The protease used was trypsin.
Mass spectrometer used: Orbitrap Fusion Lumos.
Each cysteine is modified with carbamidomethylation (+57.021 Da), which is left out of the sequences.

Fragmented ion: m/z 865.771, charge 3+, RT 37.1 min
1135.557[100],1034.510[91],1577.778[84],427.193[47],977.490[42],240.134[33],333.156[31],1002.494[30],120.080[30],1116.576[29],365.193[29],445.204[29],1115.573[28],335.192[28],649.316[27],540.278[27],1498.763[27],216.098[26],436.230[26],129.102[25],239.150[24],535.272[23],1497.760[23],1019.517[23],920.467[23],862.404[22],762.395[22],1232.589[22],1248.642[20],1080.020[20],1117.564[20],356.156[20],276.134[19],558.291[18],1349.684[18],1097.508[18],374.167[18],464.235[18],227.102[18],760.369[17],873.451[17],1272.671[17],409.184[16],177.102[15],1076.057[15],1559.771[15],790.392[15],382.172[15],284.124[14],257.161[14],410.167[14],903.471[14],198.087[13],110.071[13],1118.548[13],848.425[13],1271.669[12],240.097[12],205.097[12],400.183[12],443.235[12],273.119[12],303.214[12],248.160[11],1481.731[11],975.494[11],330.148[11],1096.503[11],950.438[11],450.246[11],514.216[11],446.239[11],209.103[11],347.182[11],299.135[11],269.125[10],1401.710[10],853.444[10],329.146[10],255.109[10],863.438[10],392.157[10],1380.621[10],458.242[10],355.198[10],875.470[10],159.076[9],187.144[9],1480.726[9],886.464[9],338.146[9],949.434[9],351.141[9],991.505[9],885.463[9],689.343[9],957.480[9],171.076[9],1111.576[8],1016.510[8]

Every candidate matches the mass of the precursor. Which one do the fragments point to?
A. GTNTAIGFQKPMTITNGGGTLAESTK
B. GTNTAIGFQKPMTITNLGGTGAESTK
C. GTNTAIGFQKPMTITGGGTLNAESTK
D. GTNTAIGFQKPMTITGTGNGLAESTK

C
The number of matched b and y ions is 22 for A, 21 for B, 25 for C and 21 for D.

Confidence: 0.99
Peak identities:
  120.080 imm(F)
  129.102 y1-H2O
  159.076 b2
  177.102 int(GF-CO)
  198.087 int(TN-H2O)
  205.097 int(GF)
  216.098 int(TN)
  248.160 y2
  255.109 b3-H2O
  257.161 int(QK)
  273.119 b3
  276.134 int(FQ)
  330.148 int(PMT)
  333.156 int(GFQ)
  335.192 y3
  356.156 b4-H2O
  374.167 b4
  427.193 b5-H2O
  443.235 int(PMTI)
  445.204 b5
  446.239 int(IGFQ)
  458.242 int(KPMT)
  464.235 y4
  535.272 y5
  540.278 b6-H2O
  558.291 b6
  649.316 y6
  762.395 y7
  853.444 y17++
  863.438 y8
  920.467 y9
  977.490 y10
  1019.517 y20++
  1034.510 y11
  1076.057 y21++
  1111.576 y22++
  1115.573 b11
  1116.576 b11 isotope
  1135.557 y12
  1248.642 y13
  1349.684 y14
  1480.726 y15
  1481.731 y15 isotope
  1559.771 y16-H2O
  1577.778 y16
Probably co-isolated: LNHAPEATDFPEGVIELNNNDRK (3+, m/z 865.09): y2 303.214, b3 365.193, b4 436.230, y6 760.369, y7 873.451, b9 949.434, y8 1002.494, b10 1096.503, y11 1271.669, y13 1497.760